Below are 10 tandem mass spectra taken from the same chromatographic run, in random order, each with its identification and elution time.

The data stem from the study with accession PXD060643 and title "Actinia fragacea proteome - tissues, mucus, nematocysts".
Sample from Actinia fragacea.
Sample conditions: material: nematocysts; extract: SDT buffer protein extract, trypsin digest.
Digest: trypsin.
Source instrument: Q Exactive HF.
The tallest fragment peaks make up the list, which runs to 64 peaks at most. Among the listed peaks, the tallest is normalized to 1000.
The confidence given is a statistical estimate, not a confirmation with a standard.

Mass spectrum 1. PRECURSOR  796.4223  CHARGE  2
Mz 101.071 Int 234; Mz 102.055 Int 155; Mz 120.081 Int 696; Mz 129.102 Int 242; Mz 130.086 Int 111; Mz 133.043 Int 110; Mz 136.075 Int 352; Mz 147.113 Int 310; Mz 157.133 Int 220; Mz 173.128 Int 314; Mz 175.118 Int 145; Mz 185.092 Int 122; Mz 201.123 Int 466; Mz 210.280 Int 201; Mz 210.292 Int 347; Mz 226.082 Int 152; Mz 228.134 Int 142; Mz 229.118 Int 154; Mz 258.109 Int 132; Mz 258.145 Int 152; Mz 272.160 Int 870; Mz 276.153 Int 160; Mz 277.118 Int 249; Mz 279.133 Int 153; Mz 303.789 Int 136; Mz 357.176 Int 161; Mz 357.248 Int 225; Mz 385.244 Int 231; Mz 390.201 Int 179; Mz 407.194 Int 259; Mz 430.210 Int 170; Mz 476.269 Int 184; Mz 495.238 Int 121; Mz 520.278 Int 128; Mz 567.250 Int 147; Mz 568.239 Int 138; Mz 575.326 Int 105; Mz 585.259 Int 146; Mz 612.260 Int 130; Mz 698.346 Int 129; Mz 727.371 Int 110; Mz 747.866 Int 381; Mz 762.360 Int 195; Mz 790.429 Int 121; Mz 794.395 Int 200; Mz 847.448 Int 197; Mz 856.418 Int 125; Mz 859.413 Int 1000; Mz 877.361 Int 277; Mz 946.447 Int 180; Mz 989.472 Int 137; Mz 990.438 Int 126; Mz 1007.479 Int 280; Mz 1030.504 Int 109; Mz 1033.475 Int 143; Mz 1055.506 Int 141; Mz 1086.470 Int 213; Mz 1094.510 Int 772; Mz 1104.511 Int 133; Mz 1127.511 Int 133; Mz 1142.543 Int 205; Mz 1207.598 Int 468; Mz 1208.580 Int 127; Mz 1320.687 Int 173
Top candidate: TVAILSC(cam)GSNISIEK
Confidence in the match: confident, 99%
Peaks accounted for:
m/z 102.055: Imm-E
m/z 129.102: y1-18
m/z 130.086: y1-17
m/z 133.043: Imm-C(cam)
m/z 147.113: y1
m/z 173.128: a2
m/z 201.123: b2
m/z 258.145: y2-18
m/z 272.160: b3
m/z 276.153: y2
m/z 357.248: a4
m/z 385.244: b4
m/z 476.269: y4
m/z 495.238: y9-18^2+
m/z 727.371: b7-18
m/z 790.429: y7
m/z 847.448: y8
m/z 989.472: y9-18
m/z 1007.479: y9
m/z 1094.510: y10
m/z 1207.598: y11
m/z 1320.687: y12
RT: 52.7 min

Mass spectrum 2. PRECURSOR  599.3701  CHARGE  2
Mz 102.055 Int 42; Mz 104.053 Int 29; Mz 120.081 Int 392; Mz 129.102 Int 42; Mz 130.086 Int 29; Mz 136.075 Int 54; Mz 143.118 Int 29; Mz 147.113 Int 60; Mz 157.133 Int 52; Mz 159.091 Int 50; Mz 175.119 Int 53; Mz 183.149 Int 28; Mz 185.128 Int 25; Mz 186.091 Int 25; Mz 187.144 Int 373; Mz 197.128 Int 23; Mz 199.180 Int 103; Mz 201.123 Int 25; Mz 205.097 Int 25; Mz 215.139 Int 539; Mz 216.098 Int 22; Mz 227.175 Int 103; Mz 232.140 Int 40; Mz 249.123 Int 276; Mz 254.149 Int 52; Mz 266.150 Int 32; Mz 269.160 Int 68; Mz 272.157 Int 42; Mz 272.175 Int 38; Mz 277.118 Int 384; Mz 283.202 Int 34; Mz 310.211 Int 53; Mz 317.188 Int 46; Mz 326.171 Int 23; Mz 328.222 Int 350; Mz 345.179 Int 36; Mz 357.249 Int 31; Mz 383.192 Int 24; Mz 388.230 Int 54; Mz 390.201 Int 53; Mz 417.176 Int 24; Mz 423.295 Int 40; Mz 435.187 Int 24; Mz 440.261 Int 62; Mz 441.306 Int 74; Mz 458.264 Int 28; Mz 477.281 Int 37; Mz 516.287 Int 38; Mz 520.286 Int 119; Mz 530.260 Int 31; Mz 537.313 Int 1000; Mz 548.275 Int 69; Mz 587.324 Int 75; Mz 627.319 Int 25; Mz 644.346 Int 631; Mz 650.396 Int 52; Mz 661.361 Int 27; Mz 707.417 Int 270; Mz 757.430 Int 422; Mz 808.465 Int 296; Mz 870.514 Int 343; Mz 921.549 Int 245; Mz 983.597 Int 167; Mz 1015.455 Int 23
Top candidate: TLILIGAQGVGR
Confidence in the match: confident, 99%
Peaks accounted for:
m/z 175.119: y1
m/z 187.144: a2
m/z 197.128: b2-18
m/z 199.180: int LI-28
m/z 215.139: b2
m/z 227.175: int LI
m/z 232.140: y2
m/z 310.211: b3-18
m/z 328.222: b3
m/z 388.230: y4
m/z 423.295: b4-18
m/z 441.306: b4
m/z 516.287: y5
m/z 587.324: y6
m/z 627.319: y7-17
m/z 644.346: y7
m/z 757.430: y8
m/z 870.514: y9
m/z 983.597: y10
RT: 55.0 min

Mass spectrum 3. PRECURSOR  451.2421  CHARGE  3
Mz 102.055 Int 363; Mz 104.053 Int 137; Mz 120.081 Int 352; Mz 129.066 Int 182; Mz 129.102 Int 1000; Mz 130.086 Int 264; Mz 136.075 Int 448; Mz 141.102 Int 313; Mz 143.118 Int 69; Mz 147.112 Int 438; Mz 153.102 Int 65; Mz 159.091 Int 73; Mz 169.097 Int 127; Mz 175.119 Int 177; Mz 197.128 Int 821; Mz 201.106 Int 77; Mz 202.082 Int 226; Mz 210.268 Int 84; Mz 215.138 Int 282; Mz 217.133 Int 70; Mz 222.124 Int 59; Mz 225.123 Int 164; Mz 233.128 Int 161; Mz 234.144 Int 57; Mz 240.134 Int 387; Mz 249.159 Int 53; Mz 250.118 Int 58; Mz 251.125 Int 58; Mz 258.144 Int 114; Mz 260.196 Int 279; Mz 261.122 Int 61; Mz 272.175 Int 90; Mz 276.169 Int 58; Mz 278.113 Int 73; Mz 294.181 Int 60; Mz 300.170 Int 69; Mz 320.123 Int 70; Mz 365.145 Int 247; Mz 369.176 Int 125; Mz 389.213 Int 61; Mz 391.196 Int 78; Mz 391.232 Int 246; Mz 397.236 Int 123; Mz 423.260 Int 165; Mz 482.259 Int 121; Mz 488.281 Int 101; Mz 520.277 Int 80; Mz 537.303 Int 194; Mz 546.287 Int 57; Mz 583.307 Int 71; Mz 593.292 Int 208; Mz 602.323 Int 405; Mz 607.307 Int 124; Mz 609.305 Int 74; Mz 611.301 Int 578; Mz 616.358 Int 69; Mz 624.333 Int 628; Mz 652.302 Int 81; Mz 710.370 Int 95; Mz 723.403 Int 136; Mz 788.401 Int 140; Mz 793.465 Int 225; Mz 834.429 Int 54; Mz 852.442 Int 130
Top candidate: EIEKEVSNYLK
Confidence in the match: confident, 99%
Peaks accounted for:
m/z 102.055: a1
m/z 129.102: y1-18
m/z 130.086: y1-17
m/z 136.075: Imm-Y
m/z 147.112: y1
m/z 215.138: a2
m/z 225.123: b2-18
m/z 260.196: y2
m/z 365.145: int SNY
m/z 391.196: int NYL
m/z 423.260: y3
m/z 482.259: b4-18
m/z 520.277: y4-17
m/z 537.303: y4
m/z 546.287: y9-18^2+
m/z 607.307: y5-17
m/z 611.301: b5-18
m/z 624.333: y5
m/z 710.370: b6-18
m/z 723.403: y6
m/z 834.429: y7-18
m/z 852.442: y7
RT: 38.9 min

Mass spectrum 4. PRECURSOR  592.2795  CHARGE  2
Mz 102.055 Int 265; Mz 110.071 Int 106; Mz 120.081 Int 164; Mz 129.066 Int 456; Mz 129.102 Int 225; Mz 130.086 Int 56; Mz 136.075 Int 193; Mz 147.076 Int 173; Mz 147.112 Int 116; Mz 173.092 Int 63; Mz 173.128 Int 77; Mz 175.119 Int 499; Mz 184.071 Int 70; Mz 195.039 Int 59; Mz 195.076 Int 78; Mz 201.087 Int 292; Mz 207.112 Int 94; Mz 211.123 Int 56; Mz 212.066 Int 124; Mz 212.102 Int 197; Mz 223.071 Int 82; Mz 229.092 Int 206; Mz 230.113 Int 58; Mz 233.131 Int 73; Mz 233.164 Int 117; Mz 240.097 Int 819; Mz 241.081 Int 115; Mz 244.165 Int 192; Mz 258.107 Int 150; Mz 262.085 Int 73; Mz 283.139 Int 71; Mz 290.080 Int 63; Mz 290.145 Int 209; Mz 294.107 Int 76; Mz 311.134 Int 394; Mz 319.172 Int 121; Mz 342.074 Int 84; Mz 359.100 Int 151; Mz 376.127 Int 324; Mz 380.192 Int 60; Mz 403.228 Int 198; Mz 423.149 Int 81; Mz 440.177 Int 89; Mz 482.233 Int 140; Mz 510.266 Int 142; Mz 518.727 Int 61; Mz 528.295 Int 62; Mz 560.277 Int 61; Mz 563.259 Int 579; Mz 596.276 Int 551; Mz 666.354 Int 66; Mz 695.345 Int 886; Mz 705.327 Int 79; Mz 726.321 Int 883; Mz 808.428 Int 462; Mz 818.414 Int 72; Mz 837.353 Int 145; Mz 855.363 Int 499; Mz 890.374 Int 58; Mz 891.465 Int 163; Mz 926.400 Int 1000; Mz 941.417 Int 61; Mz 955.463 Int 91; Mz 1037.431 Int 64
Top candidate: NNM(ox)IVNYSGR
Confidence in the match: confident, 99%
Peaks accounted for:
m/z 136.075: Imm-Y
m/z 175.119: y1
m/z 212.066: b2-17
m/z 229.092: b2
m/z 319.172: y3
m/z 359.100: b3-17
m/z 376.127: b3
m/z 482.233: y4
m/z 560.277: precursor-64^2+
m/z 596.276: y5
m/z 695.345: y6
m/z 808.428: y7
m/z 891.465: y8-64
m/z 955.463: y8
Probably co-isolated: EQAEYC(cam)IDR/2 at m/z 592.26, with b2 258.107, y2 290.145, y3 403.228, y4 563.259, y5 726.321, y6 855.363, y7 926.400
RT: 23.6 min

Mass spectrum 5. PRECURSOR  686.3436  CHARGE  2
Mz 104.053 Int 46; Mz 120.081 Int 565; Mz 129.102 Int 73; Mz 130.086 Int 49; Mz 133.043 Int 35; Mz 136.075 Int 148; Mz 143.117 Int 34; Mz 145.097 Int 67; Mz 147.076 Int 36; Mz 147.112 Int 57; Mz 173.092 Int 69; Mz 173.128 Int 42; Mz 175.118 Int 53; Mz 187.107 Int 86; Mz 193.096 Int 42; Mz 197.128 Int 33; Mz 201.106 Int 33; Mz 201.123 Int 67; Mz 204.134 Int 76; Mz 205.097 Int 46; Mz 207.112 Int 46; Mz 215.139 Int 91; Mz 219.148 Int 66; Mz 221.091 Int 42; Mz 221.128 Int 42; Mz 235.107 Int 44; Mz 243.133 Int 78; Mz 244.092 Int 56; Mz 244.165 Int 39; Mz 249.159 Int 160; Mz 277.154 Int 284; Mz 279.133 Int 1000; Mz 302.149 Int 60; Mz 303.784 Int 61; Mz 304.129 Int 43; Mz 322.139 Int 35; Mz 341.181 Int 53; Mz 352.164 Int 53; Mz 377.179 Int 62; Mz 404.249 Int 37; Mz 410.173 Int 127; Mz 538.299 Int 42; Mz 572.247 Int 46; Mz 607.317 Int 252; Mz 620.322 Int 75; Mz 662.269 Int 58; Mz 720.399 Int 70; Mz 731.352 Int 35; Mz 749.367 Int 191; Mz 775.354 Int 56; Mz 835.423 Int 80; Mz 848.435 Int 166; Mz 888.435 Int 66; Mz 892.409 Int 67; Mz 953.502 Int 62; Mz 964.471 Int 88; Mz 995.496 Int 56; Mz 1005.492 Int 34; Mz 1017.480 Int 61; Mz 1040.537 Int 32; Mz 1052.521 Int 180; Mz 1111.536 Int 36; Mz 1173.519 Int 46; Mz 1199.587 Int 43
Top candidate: ATFGFVETDSIGK
Confidence in the match: confident, 99%
Peaks accounted for:
m/z 120.081: Imm-F
m/z 129.102: y1-18
m/z 130.086: y1-17
m/z 145.097: a2
m/z 147.112: y1
m/z 173.092: b2
m/z 187.107: y2-17
m/z 204.134: y2
m/z 302.149: b3-18
m/z 352.164: int FGF
m/z 377.179: b4
m/z 404.249: y4
m/z 620.322: y6
m/z 731.352: y7-18
m/z 749.367: y7
m/z 848.435: y8
m/z 995.496: y9
m/z 1052.521: y10
m/z 1199.587: y11
RT: 56.1 min

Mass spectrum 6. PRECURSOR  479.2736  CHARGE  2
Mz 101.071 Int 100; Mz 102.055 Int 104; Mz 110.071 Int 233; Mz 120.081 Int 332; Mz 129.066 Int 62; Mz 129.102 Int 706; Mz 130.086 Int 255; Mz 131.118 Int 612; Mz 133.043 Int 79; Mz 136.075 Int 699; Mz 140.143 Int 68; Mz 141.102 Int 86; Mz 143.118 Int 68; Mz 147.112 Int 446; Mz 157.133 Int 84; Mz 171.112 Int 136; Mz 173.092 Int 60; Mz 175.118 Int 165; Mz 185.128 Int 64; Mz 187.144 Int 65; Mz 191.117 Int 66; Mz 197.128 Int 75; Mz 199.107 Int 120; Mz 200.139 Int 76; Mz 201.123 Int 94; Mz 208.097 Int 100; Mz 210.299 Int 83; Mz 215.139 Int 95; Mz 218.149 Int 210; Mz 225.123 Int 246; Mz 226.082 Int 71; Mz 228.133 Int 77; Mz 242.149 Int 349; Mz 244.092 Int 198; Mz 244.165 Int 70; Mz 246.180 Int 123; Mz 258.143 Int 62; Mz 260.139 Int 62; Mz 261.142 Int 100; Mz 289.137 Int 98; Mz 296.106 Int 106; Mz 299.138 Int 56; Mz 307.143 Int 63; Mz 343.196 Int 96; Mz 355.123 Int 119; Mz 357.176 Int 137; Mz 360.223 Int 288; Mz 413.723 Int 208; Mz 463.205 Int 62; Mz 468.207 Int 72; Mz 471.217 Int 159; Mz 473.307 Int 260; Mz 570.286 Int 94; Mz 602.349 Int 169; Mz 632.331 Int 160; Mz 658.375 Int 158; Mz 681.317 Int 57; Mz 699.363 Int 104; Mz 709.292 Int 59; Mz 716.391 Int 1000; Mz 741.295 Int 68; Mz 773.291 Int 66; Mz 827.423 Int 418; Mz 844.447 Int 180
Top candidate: LQNELNVK
Confidence in the match: confident, 99%
Peaks accounted for:
m/z 101.071: Imm-Q
m/z 102.055: Imm-E
m/z 129.102: y1-18
m/z 130.086: y1-17
m/z 147.112: y1
m/z 225.123: b2-17
m/z 242.149: b2
m/z 246.180: y2
m/z 343.196: y3-17
m/z 357.176: int NEL
m/z 360.223: y3
m/z 413.723: y7-18^2+
m/z 468.207: b4-17
m/z 471.217: int NELN
m/z 473.307: y4
m/z 602.349: y5
m/z 699.363: y6-17
m/z 716.391: y6
m/z 827.423: y7-17
m/z 844.447: y7
RT: 22.7 min

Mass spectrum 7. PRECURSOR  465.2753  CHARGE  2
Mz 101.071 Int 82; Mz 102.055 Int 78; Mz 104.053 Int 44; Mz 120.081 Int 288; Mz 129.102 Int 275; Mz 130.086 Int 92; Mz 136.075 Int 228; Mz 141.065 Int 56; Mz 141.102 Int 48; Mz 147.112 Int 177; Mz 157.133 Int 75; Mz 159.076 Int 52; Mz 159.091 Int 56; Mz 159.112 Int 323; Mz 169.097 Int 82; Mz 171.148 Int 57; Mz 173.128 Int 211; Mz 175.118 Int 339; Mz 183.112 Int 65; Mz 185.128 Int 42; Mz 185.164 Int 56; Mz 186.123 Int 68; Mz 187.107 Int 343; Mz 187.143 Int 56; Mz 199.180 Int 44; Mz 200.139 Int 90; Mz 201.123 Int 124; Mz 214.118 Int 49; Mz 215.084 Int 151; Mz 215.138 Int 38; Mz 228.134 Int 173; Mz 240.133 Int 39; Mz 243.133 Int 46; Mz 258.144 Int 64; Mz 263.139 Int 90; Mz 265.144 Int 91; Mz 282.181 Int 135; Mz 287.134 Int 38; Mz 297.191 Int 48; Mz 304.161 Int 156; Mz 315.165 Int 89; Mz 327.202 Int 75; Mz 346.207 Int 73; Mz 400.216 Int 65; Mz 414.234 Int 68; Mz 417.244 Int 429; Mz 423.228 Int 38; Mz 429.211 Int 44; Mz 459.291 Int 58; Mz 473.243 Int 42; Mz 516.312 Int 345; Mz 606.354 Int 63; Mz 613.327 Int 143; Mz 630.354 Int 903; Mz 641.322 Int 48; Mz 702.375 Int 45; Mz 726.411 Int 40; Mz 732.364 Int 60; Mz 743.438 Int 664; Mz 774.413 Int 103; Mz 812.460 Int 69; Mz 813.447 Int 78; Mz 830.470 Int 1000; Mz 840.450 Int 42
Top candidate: VSLNVLER
Confidence in the match: confident, 99%
Peaks accounted for:
m/z 102.055: Imm-E
m/z 159.112: a2
m/z 169.097: b2-18
m/z 173.128: int SL-28
m/z 175.118: y1
m/z 183.112: int SL-18
m/z 186.123: int NV-28
m/z 187.107: b2
m/z 200.139: int LN-28
m/z 201.123: int SL
m/z 214.118: int NV
m/z 215.138: int LE-28
m/z 228.134: int LN
m/z 243.133: int LE
m/z 282.181: b3-18
m/z 287.134: y2-17
m/z 304.161: y2
m/z 315.165: int SLN
m/z 327.202: int LNV
m/z 400.216: y3-17
m/z 414.234: b4
m/z 417.244: y3
m/z 516.312: y4
m/z 613.327: y5-17
m/z 630.354: y5
m/z 726.411: y6-17
m/z 743.438: y6
m/z 812.460: y7-18
m/z 813.447: y7-17
m/z 830.470: y7
RT: 43.2 min

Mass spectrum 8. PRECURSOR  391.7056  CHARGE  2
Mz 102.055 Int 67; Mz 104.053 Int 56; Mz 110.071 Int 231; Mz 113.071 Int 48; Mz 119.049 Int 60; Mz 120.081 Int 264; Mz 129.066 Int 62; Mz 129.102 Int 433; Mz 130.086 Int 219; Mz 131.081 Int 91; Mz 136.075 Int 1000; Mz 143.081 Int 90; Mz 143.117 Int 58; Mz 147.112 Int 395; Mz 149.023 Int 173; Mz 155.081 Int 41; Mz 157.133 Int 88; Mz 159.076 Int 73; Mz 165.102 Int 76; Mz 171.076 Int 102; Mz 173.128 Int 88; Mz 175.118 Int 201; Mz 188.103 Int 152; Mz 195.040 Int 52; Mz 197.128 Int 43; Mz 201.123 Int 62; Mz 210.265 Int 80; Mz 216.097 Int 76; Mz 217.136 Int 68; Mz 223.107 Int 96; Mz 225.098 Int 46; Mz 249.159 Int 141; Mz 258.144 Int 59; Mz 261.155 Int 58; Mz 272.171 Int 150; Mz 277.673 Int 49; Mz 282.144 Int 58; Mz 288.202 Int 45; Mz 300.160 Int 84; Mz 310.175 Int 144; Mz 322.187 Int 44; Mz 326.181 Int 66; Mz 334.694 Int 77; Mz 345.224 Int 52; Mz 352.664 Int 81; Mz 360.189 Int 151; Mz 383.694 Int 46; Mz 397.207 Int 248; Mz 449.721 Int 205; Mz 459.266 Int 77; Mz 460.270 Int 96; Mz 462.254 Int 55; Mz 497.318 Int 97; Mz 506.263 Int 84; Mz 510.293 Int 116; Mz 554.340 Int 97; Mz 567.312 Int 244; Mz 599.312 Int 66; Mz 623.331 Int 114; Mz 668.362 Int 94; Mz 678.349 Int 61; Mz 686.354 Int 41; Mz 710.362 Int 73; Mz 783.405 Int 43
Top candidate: NTGLSYK
Confidence in the match: confident, 99%
Peaks accounted for:
m/z 129.102: y1-18
m/z 130.086: y1-17
m/z 136.075: Imm-Y
m/z 147.112: y1
m/z 188.103: a2
m/z 216.097: b2
m/z 258.144: int GLS
m/z 310.175: y2
m/z 397.207: y3
m/z 510.293: y4
m/z 567.312: y5
m/z 668.362: y6
RT: 15.3 min

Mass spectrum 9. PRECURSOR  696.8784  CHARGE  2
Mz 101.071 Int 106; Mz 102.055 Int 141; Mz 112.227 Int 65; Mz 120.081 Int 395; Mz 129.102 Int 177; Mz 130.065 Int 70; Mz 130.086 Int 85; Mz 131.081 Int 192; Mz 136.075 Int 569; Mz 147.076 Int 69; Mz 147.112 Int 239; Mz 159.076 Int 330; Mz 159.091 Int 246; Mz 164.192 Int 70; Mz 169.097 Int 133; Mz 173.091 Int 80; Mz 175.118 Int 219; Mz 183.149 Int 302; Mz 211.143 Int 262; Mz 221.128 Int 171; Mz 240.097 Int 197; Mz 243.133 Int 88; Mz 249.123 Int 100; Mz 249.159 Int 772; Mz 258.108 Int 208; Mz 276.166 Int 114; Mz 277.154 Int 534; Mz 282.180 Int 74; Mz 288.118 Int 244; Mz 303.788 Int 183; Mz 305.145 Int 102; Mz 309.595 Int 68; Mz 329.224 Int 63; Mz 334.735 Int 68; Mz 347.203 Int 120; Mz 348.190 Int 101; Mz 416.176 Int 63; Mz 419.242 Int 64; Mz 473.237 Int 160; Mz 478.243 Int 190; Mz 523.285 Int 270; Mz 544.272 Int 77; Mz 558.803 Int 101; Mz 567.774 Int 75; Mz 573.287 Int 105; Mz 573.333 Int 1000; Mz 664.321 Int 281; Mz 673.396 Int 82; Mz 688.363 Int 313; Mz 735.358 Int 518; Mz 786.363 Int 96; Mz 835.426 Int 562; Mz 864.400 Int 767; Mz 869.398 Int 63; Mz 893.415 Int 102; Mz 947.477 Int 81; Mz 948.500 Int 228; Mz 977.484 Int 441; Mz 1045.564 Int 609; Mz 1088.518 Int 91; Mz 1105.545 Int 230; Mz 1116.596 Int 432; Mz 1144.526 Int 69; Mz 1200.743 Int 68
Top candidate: YIAPLFDPLTSR
Confidence in the match: confident, 99%
Peaks accounted for:
m/z 120.081: Imm-F
m/z 136.075: Imm-Y
m/z 169.097: int AP
m/z 175.118: y1
m/z 183.149: int PL-28
m/z 211.143: int PL
m/z 249.159: a2
m/z 277.154: b2
m/z 282.180: int IAP
m/z 348.190: b3
m/z 473.237: int PLFD
m/z 523.285: y9^2+
m/z 558.803: y10^2+
m/z 573.333: y5
m/z 688.363: y6
m/z 835.426: y7
m/z 1045.564: y9
m/z 1116.596: y10
Probably co-isolated: SAEQLEAWMATR/2 at m/z 696.83, with b2 159.076, y2 276.166, b3 288.118, y3 347.203, b4 416.176, y4 478.243, y5 664.321, y6 735.358, y7 864.400, y8 977.484, y9 1105.545
RT: 72.4 min

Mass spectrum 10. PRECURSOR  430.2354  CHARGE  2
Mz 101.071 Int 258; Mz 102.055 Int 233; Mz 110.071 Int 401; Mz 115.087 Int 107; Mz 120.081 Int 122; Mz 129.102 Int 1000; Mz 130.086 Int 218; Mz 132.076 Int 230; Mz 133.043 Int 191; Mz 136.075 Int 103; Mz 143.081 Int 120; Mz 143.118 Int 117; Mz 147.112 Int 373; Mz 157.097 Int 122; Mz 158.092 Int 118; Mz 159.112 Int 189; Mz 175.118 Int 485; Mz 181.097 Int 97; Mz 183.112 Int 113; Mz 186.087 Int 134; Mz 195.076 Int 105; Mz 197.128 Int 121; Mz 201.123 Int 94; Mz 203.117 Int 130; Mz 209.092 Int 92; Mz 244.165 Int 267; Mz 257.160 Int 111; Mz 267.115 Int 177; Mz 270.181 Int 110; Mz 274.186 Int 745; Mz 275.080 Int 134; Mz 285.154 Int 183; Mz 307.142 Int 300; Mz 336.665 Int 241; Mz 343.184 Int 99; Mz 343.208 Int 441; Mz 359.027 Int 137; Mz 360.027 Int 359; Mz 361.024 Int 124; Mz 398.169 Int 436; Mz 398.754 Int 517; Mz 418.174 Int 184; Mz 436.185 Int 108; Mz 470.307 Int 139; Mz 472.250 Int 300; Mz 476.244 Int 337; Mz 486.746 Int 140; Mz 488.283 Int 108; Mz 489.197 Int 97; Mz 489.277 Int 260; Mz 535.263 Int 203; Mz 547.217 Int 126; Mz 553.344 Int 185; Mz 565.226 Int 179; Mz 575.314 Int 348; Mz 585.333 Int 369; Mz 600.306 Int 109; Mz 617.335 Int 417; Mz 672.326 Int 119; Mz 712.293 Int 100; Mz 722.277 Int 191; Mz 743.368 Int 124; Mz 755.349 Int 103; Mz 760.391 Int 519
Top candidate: VGQVSDVR
Confidence in the match: confident, 99%
Peaks accounted for:
m/z 101.071: Imm-Q
m/z 129.102: a2
m/z 157.097: b2
m/z 158.092: y1-17
m/z 175.118: y1
m/z 257.160: a3
m/z 274.186: y2
m/z 285.154: b3
m/z 343.184: y6-18^2+
m/z 476.244: y4
m/z 575.314: y5
m/z 743.368: y7-17
m/z 760.391: y7
RT: 14.1 min